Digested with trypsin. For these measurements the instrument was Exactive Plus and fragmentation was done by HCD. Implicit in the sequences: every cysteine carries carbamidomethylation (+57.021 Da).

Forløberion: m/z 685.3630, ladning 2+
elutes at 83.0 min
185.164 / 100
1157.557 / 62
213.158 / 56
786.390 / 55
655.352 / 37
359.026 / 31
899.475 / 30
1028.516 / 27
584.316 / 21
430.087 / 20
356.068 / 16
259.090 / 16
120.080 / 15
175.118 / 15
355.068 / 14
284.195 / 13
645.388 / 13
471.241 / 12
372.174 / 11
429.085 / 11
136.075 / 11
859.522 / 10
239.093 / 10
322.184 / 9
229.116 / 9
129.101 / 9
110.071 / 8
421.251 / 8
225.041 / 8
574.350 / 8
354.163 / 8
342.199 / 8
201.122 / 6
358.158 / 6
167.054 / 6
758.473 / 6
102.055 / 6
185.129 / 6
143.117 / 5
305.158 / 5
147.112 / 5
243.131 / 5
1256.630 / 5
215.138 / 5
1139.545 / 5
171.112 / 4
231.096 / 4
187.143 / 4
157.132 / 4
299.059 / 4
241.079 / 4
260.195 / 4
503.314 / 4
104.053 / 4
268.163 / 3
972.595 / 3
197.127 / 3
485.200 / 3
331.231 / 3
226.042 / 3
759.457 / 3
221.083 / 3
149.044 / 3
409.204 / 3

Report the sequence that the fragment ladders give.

Precursor m/z 685.3630, charge 2+, neutral mass 1368.711 Da.

The y-ion series, read from the C-terminus, with a start of 19.018 (water plus a proton):
y1 175.118: +156.100 = R
y2 322.184: +147.066 = F
y3 421.251: +99.067 = V
y4 584.316: +163.065 = Y
y5 655.352: +71.036 = A
y6 786.390: +131.038 = M
y7 899.475: +113.085 = L/I
y8 1028.516: +129.041 = E
y9 1157.557: +129.041 = E
y10 1256.630: +99.073 = V
From the last y ion up to MH+: 113.09 = L/I

b-ion ladder, read starting at the N-terminus, from a single proton (1.007):
b2 213.158: +212.151 = a gap that could be L/I + V
b3 342.199: +129.041 = E
b4 471.241: +129.042 = E

Match: LVEELMAYVFR, calculated mass 1368.711 Da. Telling L from I takes more than these masses.

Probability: 0.99
Annotation:
175.118	y1
322.184	y2
421.251	y3
584.316	y4
655.352	y5
786.390	y6
899.475	y7
1028.516	y8
1157.557	y9
1256.630	y10
213.158	b2
342.199	b3
471.241	b4
305.158	y2-NH3
1139.545	y9-H2O
185.164	a2
201.122	int(VE-CO)
215.138	int(EL-CO)
229.116	int(VE)
231.096	int(EE-CO)
241.079	int(EE-H2O)
243.131	int(EL)
259.090	int(EE)
354.163	int(EEL-H2O)
358.158	int(VEE)
372.174	int(EEL)
102.055	imm. E
104.053	imm. M
120.080	imm. F
136.075	imm. Y